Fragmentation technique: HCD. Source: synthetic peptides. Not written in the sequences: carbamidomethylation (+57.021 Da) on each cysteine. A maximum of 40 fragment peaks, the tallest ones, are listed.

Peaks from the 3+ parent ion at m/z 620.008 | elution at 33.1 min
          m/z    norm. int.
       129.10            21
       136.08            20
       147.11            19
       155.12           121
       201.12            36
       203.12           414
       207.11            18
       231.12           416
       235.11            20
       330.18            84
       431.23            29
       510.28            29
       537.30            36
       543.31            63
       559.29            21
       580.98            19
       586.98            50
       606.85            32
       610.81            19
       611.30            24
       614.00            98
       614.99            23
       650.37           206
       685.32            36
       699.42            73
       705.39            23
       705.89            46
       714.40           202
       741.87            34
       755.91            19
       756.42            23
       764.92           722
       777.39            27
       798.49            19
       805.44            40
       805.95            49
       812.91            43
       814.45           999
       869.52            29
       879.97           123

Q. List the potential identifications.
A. VMVTQSETLAVPREVAK
Estimated probability: 0.99

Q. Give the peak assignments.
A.
y1-H2O: 129.10
y1: 147.11
y2-NH3: 201.12
a2: 203.12
b2: 231.12
b3: 330.18
b4: 431.23
y14+++: 510.28
y15+++: 543.31
b5: 559.29
y16+++: 586.98
y11++: 606.85
prec-H2O+++: 614.00
y12++: 650.37
y6: 699.42
y13-H2O++: 705.39
y13-NH3++: 705.89
y13++: 714.40
y14-H2O++: 755.91
y14-H2O++ isotope: 756.42
y14++: 764.92
y7: 798.49
y15-H2O++: 805.44
y15-NH3++: 805.95
y15++: 814.45
y8: 869.52
y16++: 879.97